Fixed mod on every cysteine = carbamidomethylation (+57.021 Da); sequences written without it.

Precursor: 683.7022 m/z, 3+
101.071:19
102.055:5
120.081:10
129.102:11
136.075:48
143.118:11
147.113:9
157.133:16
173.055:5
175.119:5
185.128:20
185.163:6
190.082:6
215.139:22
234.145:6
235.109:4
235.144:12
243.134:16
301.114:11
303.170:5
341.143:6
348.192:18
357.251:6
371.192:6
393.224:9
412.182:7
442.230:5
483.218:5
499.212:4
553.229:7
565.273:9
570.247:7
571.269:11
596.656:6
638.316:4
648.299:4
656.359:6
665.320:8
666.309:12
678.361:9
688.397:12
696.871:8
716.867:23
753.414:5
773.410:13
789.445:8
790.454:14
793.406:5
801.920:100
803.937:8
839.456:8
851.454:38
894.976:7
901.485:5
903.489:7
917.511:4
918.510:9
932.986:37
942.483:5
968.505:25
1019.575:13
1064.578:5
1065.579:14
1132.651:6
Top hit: IAYVGIGNRGEQIIGDFAR (confidence 99%)
Modified residues: none; Share of listed intensity explained: 55%; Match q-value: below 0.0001; Residues the ladder does not order: G7-I13, G15-D16, F17-A18
Peak annotations:
mz,ion
101.071,imm. Q
102.055,imm. E
120.081,imm. F
136.075,imm. Y
157.133,a2
175.119,y1
185.128,b2
235.109,internal AY
348.192,b3
371.192,internal EQI
393.224,y3
565.273,y5
678.361,y6
716.867,y13++
773.410,y14++
793.406,y15-NH3++
801.920,y15++
851.454,y16++
901.485,y8-H2O
932.986,y17++
968.505,y18++
Probable second peptide in the scan: DGQFQTPFSPLK (2+), giving y1 147.113, b2 173.055, b3 301.114, y3 357.251, y6 688.397, y7 789.445, y8 917.511, y9 1064.578

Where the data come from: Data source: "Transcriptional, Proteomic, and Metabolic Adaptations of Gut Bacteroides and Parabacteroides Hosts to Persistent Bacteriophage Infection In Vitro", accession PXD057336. Proteolysis: trypsin. Fragmentation: HCD; instrument: Orbitrap Exploris 480.